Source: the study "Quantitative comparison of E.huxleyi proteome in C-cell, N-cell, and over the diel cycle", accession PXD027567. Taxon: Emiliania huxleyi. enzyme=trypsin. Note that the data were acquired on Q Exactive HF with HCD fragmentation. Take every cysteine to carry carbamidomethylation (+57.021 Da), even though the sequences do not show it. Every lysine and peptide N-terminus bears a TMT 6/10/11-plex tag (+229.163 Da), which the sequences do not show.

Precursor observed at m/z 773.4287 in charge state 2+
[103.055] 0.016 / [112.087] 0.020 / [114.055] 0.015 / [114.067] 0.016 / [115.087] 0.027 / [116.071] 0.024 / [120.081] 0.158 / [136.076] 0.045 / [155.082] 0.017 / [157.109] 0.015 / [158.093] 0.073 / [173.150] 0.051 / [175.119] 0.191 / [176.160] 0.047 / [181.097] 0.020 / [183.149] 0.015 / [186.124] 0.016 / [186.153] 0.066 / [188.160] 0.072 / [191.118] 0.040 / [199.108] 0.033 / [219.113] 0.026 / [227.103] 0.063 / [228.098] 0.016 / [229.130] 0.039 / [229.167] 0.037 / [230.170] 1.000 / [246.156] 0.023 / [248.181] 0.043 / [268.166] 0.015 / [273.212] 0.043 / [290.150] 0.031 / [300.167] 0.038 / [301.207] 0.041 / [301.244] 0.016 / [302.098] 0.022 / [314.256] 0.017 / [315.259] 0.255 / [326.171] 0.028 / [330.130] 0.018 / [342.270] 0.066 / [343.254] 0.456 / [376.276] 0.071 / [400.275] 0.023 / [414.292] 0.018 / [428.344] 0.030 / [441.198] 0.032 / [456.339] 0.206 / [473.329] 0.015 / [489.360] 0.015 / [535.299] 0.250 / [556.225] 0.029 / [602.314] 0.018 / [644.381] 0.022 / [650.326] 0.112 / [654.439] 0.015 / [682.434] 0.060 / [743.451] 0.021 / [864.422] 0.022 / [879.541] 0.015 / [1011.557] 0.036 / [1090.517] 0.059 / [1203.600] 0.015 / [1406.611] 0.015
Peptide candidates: {"ILPEVDDAFAAR": 0.99}
PTMs: only the fixed ones
Formula: C67[13C]4H113N16[15N]O21
Monoisotopic mass: 1544.8401 Da
Error: +1.7 ppm
Matched peaks:
112.087: imm(R-NH3)
120.081: imm(F)
157.109: y1-H2O
158.093: y1-NH3
175.119: y1
191.118: internal-AF-CO
199.108: internal-PE-CO
219.113: internal-AF
227.103: internal-PE
229.130: y2-NH3
230.170: whole tag
246.156: y2
290.150: internal-AFA
300.167: y3-NH3
302.098: internal-DDA
315.259: a1
326.171: internal-PEV
330.130: internal-VDD
343.254: b1
428.344: a2
441.198: internal-PEVD
456.339: b2
535.299: y5
556.225: internal-PEVDD
650.326: y6
654.439: a4
682.434: b4
864.422: y8
1011.557: b7
1090.517: y10
1203.600: y11